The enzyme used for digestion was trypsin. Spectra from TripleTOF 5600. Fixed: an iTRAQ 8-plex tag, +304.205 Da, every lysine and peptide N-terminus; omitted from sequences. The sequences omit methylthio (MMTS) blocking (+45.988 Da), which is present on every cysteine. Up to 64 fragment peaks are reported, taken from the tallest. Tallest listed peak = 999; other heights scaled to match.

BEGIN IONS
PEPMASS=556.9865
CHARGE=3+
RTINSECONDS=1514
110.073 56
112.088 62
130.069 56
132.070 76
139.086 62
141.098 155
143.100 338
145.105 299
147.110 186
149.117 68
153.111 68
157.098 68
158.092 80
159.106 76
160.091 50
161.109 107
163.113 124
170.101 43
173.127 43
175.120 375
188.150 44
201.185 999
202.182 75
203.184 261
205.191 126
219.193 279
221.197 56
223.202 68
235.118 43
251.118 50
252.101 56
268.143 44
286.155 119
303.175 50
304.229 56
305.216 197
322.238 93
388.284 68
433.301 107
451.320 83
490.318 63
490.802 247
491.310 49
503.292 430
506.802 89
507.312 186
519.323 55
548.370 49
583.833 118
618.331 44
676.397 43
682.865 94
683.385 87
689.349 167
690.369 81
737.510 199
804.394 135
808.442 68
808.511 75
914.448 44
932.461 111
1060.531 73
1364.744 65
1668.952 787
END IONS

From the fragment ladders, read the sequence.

The precursor at m/z 556.9865 with charge 3+ has a neutral mass of 1667.938 Da.

Take water plus a proton (19.018) as the start and read the y series from the C-terminus:
y1 175.120: +156.102 = R
y2 303.175: +128.055 = Q
y4 503.292: +200.117 = a gap, perhaps L/I + S, or T + V
y5 618.331: +115.039 = D
y6 689.349: +71.018 = A
y7 804.394: +115.045 = D
y8 932.461: +128.067 = Q
From the final y ion to the full peptide (MH+): 736.48 = K(+304.21) with the terminal +304.21

The steps fix KQDAD[200.117 Da]QR, where a mass stands for residues that they leave open.

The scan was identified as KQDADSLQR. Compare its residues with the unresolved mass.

SL weighs 200.116, for the gap of 200.117.
Its calculated mass is 1667.942 Da, and the precursor gives 1667.938.

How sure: 0.99
Matched peaks:
- Imm-R-NH3, 112.088
- y1-NH3, 158.092
- y1, 175.120
- y2-NH3, 286.155
- y2, 303.175
- b3++, 490.802
- y4, 503.292
- b5++, 583.833
- y5, 618.331
- y6, 689.349
- b1, 737.510
- y7, 804.394
- y8-H2O, 914.448
- y8, 932.461
- prec, 1668.952